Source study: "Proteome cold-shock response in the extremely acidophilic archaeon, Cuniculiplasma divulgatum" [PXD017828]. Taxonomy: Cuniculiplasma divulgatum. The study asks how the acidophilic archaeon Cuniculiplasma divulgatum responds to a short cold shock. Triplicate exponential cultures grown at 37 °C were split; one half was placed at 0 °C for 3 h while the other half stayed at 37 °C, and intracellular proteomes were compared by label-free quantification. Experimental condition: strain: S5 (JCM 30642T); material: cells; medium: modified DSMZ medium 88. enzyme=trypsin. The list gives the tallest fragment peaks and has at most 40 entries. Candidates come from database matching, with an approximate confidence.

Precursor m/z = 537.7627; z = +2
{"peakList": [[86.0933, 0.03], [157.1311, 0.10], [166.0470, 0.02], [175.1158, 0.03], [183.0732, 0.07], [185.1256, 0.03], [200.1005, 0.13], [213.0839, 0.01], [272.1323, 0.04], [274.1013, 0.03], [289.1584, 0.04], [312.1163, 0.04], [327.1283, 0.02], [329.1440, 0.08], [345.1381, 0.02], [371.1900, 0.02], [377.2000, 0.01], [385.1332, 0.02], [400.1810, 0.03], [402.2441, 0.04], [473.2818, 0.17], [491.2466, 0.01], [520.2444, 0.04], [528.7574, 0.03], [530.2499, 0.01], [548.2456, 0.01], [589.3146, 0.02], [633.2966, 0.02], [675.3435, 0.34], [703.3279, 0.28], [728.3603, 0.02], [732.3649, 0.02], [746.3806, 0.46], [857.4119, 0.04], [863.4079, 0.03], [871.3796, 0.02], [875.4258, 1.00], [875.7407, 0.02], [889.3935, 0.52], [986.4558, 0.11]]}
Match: AQEASDAINR, secure, 99%
Mods: none; Molecular formula: C42H71N15O18; Monoisotopic mass: 1073.5102 Da; Mass error: +0.6 ppm; Cleavages seen: 7 of 9; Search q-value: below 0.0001; Residues the ladder does not order: A1-Q2, S5-D6
Peaks accounted for:
875.4258,y8
746.3806,y7
675.3435,y6
473.2818,y4
200.1005,b2
986.4558,y9-NH3
157.1311,AI-CO internal
329.1440,b3
183.0732,b2-NH3
857.4119,y8-H2O
289.1584,y2
402.2441,y3
272.1323,y2-NH3
312.1163,b3-NH3
175.1158,y1
400.1810,b4
274.1013,ASD internal
185.1256,AI internal
528.7574,parent-H2O²⁺
728.3603,y7-H2O
345.1381,ASDA internal